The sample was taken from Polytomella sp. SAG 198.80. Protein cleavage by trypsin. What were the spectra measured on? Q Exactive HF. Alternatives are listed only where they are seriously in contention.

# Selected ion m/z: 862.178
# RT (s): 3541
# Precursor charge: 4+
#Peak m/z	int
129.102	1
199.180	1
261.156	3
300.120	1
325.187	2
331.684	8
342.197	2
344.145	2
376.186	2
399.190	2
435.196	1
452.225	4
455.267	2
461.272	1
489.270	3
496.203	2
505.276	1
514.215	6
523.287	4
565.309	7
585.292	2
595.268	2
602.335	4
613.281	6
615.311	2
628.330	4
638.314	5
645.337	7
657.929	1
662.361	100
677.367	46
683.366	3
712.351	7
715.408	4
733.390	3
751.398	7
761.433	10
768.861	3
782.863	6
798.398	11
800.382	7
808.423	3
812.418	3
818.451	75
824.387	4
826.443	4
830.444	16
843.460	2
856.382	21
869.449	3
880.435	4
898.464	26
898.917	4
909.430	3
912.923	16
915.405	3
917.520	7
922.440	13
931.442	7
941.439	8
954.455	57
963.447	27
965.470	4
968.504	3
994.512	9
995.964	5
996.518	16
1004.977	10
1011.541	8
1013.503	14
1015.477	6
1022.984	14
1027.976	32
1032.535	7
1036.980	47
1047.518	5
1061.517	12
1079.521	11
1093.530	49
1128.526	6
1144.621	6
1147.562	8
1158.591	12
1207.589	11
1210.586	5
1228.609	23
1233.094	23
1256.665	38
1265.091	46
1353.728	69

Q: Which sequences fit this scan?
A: ILDFLSHQPESC[+57.0215]HM[+15.9949]LTFILDDVGVPLNYR (prob. 0.99)

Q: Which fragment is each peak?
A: 452.225 -> y3, 565.309 -> y4, 662.361 -> y5, 331.684 -> y5(2+), 761.433 -> y6, 818.451 -> y7, 917.520 -> y8, 489.270 -> b4, 826.443 -> b7, 782.863 -> b13(2+), 856.382 -> b14(2+), 912.923 -> b15(2+), 963.447 -> b16(2+), 1036.980 -> b17(2+), 1093.530 -> b18(2+), 1207.589 -> b20(2+), 1265.091 -> b21(2+), 435.196 -> y3-NH3, 645.337 -> y5-NH3, 1027.976 -> b17-H2O(2+), 199.180 -> a2, 461.272 -> a4, 325.187 -> internal PLN, 344.145 -> internal LDD, 376.186 -> internal LDF

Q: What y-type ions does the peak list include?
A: y3, y4, y5, y6, y7 and y8.

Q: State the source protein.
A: catalase (PPAR00522_LOCUS17514, A0A7S0VC05, Polytomella parva), residues 59 to 87.

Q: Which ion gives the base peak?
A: The signal at m/z 662.361 is annotated y5: the last 5 residues (PLNYR), charge 1+.

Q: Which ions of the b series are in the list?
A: b4, b7, b13, b14, b15, b16, b17, b18, b20 and b21.